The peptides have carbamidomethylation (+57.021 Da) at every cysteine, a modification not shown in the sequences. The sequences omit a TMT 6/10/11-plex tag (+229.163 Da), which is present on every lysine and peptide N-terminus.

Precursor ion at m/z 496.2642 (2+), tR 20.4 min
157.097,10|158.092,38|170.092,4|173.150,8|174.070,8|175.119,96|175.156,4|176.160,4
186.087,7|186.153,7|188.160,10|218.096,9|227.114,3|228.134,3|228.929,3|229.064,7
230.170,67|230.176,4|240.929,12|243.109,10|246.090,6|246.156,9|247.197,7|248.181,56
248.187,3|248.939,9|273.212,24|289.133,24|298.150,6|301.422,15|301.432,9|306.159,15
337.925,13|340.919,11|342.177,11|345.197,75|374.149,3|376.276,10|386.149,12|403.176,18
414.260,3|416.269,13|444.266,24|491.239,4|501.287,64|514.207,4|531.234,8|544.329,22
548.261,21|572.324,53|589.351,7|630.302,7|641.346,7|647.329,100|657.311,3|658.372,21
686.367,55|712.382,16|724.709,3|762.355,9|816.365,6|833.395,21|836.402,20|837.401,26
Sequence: DVGANMR
Confidence: 99%
PTMs: only the fixed ones
Chemical formula: C37[13C]4H71N12[15N]O13S
Monoisotopic mass: 990.5120 Da
Precursor mass error: +1.9 ppm
Explained intensity: 67%
Backbone bonds with an ion: 6 of 6
Protein's organism: Mus musculus
Annotated peaks:
157.097,internal VG
158.092,y1-NH3
175.119,y1
186.087,internal AN
218.096,internal NM-CO
228.134,internal VGA
230.170,cleaved tag
243.109,internal GAN
246.090,internal NM
289.133,y2-NH3
306.159,y2
342.177,internal VGAN
345.197,b1
374.149,internal GANM
403.176,y3-NH3
416.269,a2
444.266,b2
491.239,y4
501.287,b3
531.234,y5-NH3
544.329,a4
548.261,y5
572.324,b4
630.302,y6-NH3
647.329,y6
658.372,a5
686.367,b5

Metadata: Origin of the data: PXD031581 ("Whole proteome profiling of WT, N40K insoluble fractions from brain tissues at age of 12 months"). The sample originates from Mus musculus. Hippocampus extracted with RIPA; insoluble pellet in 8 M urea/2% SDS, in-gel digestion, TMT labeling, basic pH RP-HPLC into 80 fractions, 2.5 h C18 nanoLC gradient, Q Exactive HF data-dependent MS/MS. Sample details: run type: fraction series; material: hippocampus; time: 12 months of age; extract: RIPA-insoluble fraction (8 M urea, 2% SDS); tmt mix: wild type and N40K transgenic; fraction: 29. Proteolysis: trypsin. Data were collected with HCD fragmentation on Q Exactive HF.